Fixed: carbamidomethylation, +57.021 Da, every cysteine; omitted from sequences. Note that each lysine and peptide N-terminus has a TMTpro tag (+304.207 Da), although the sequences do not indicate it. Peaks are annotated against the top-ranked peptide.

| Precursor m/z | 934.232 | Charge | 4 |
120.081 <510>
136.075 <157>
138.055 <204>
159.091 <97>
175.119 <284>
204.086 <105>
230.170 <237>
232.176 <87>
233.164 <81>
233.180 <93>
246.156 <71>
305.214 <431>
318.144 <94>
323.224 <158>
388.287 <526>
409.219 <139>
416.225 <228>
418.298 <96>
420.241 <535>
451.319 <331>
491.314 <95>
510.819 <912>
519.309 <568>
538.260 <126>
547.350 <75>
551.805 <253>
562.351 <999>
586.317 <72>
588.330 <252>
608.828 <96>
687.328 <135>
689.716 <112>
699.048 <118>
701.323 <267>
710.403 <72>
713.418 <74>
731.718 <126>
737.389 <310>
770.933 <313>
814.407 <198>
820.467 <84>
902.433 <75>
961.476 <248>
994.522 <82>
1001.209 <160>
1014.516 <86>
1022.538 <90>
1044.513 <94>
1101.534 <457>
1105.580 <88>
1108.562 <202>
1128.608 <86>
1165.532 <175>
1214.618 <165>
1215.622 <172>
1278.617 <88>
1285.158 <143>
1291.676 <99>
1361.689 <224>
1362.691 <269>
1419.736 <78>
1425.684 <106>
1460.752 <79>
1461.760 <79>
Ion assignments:
  175.119 y1
  246.156 y2
  409.219 y3
  538.260 y4
  701.323 y5
  814.407 y6
  961.476 y7
  1165.532 y9
  1278.617 y10
  1425.684 y11
  420.241 b1
  519.309 b2
  1044.513 y8-CH4SO
  1101.534 y9-CH4SO
  1214.618 y10-CH4SO
  1361.689 y11-CH4SO
  1460.752 y12-CH4SO
  491.314 a2
  120.081 imm(F)
  136.075 imm(Y)
  305.214 cleaved tag
  1215.622 y10-CH4SO iso1
  1362.691 y11-CH4SO iso1
  1461.760 y12-CH4SO iso1
Peptide: DVCKN[Deamidated]YAEAKDVFLGM[Oxidation]FLYEYAR with an M+2 precursor
Confidence: 0.80
Also possible: DVCKNYAEAKDVFLGM[Oxidation]FLYEYAR with an M+3 precursor - 0.10
The extra dalton could be deamidation or an isotope peak.
Source protein: Albumin (ALB, P02768); Location: 338-360

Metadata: The origin of the sample is Homo sapiens. The protease here was trypsin. Spectra from Orbitrap Exploris 480, fragmentation method HCD.